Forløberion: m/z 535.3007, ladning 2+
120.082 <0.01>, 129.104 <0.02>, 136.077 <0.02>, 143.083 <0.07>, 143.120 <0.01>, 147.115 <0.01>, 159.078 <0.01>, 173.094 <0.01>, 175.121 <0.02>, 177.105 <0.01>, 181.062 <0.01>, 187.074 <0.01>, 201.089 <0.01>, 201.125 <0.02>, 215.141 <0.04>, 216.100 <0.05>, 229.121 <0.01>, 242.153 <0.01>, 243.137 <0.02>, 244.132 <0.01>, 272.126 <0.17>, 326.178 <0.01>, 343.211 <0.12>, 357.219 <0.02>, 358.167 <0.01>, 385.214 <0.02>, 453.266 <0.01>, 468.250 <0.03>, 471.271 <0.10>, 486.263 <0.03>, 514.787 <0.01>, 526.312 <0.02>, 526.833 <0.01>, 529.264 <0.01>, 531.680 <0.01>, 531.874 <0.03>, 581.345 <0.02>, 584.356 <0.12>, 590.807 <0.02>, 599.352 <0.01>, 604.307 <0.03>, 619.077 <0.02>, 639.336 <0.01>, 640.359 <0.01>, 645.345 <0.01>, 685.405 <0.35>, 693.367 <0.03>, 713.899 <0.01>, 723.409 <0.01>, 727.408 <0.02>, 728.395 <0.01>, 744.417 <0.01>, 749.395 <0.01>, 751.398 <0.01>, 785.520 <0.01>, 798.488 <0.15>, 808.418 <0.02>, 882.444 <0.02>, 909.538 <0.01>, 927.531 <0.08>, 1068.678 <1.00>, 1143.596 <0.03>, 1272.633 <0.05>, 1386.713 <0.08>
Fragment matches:
* 175.121 = y1
* 343.211 = y3
* 471.271 = y4
* 584.356 = y5
* 685.405 = y6
* 798.488 = y7
* 927.531 = y8
* 143.083 = b2
* 272.126 = b3
* 385.214 = b4
* 486.263 = b5
* 599.352 = b6
* 727.408 = b7
* 468.250 = b5-H2O
* 244.132 = a3
* 357.219 = a4
* 173.094 = int(AE-CO)
* 201.089 = int(AE)
* 215.141 = int(IT)
* 242.153 = int(LQ)
* 243.137 = int(EI)
Plausible peptides:
1. AAEITLQPAR | 0.90
Mods: none; Chemical formula: C46H80N14O15; Calculated monoisotopic mass: 1068.5928 Da; Mass error: -5.5 ppm; Backbone bonds with an ion: 7 of 9; Neutral mass: 1068.587 Da; Order not shown by the fragments: P8-A9

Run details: In terms of species, the sample is from Diplonema papillatum. Recorded for this sample: strain: ATCC 50162; material: cells; medium: ocean salt medium with 1% horse serum and 0.04% yeast extract; time: late exponential phase. Proteins were proteolysed with trypsin. The experiment used LTQ Orbitrap Elite as its mass spectrometer. Fragment m/z values are singly charged equivalents where a charge could be assigned, and as recorded otherwise.